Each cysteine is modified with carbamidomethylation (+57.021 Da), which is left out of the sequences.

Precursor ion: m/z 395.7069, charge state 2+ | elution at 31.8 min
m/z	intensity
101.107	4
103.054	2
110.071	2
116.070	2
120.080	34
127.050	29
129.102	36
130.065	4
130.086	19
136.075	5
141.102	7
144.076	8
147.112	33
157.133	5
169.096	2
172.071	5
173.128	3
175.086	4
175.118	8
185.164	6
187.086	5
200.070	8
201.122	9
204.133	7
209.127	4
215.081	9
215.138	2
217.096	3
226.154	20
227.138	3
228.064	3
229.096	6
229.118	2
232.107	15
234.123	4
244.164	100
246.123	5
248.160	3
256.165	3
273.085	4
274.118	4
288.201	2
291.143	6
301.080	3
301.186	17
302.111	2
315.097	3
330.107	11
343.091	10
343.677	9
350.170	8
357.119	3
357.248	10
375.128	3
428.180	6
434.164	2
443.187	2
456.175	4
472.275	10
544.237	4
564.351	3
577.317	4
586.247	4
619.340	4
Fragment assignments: y1 +K = 147.112; y2 +P = 244.164; y3 +G = 301.186; y1-H2O = 129.102; y1-NH3 = 130.086; y2-H2O = 226.154; y2-NH3 = 227.138; a2 = 234.123; K immonium = 101.107; F immonium = 120.080
Plausible peptides:
  NFDIGPK (0.85)
PTMs: none
Elemental formula: C36H55N9O11
Share of listed intensity explained: 47%
Bonds covered: 3 of 6
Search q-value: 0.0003
Species: Homo sapiens
Neutral mass: 789.399 Da

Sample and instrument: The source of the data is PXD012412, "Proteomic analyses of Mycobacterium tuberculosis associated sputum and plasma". Organisms in this study: Mycobacterium tuberculosis and Homo sapiens. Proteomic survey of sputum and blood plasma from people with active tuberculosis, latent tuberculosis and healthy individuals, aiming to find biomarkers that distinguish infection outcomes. Conditions of this sample: extract: FASP tryptic digest. Proteins were digested with trypsin. Instrument: Q Exactive (fragmentation by HCD).